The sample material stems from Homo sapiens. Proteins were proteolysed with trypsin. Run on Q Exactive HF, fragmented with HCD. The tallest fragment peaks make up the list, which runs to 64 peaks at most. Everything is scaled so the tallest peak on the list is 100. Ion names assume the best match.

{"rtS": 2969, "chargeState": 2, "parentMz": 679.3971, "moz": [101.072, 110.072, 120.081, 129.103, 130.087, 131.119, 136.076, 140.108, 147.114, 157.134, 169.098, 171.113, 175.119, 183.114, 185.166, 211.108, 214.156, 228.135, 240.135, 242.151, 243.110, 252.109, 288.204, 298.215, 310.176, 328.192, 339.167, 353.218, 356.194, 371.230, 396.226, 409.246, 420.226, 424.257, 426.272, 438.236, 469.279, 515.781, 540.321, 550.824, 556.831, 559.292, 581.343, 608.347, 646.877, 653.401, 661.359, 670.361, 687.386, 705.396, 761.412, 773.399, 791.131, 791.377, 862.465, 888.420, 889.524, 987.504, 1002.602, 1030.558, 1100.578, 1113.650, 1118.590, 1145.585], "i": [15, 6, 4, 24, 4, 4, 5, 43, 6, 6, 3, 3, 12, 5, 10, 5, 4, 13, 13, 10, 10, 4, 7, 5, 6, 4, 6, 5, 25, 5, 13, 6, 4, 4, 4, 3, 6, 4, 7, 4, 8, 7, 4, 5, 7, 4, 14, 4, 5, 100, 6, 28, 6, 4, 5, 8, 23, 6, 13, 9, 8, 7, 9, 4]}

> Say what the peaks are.
101.072 -> imm. Q, 129.103 -> y1-H2O, 130.087 -> y1-NH3, 136.076 -> imm. Y, 147.114 -> y1, 211.108 -> b2-NH3, 228.135 -> b2, 310.176 -> y2, 339.167 -> b3-NH3, 356.194 -> b3, 396.226 -> PGLQ internal, 420.226 -> y3-H2O, 426.272 -> QLK(prop) internal, 438.236 -> y3, 469.279 -> b4, 559.292 -> PGLQY internal, 608.347 -> y5, 653.401 -> b5, 705.396 -> y6, 889.524 -> y7, 1002.602 -> y8

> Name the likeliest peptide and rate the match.
LNQLK(prop)PGLQYK, good

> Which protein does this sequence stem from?
Interleukin enhancer-binding factor 3 (ILF3, Q12906), residues 409 to 419.

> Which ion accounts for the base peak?
m/z 705.396 is labelled y6, which refers to the last 6 residues (PGLQYK), charge 1+.